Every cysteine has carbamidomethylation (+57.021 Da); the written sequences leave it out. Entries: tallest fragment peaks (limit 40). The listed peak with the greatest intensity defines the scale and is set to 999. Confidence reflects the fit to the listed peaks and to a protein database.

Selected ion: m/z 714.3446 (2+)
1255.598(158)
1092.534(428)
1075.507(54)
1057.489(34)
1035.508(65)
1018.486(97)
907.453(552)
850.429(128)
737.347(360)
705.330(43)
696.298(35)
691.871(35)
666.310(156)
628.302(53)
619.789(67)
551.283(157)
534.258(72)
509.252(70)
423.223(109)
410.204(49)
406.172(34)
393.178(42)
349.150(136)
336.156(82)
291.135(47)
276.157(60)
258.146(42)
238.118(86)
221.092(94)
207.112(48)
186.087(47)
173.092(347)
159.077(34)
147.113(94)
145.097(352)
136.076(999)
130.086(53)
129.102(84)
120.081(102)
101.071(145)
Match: TAYGQGLADQFEK (prob. 0.99)
Theoretical neutral mass: 1426.6729 Da
Error: +1.3 ppm
Source protein: Periplasmic binding family protein (C7S16_3639, A0AAW9D070)
Location: 159-171
Protein's organism: Burkholderia thailandensis
Order taken from the database: T1-A2
Identified fragments: y1 +K at 147.113 | y2 +E at 276.157 | y3 +F at 423.223 | y4 +Q at 551.283 | y5 +D at 666.310 | y6 +A at 737.347 | y7 +L at 850.429 | y8 +G at 907.453 | y9 +Q at 1035.508 | y10 +G at 1092.534 | y11 +Y at 1255.598 | y11++ at 628.302 | b2 +TA at 173.092 | b3 +Y at 336.156 | b4 +G at 393.178 | y1-H2O at 129.102 | y1-NH3 at 130.086 | y2-H2O at 258.146 | y4-NH3 at 534.258 | y9-NH3 at 1018.486 | y9-H2O++ at 509.252 | y10-NH3 at 1075.507 | y11-NH3++ at 619.789 | a2 at 145.097 | int(GQ) at 186.087 | int(YG) at 221.092 | int(YGQ) at 349.150 | int(YGQG) at 406.172 | imm(Q) at 101.071 | imm(F) at 120.081 | imm(Y) at 136.076

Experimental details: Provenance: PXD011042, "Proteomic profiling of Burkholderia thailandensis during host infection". Species in the dataset: Homo sapiens and Burkholderia thailandensis. The sample: extract: total lysate (input); fraction: gel band 9. Proteolysis was carried out with trypsin. These spectra were measured on Q Exactive.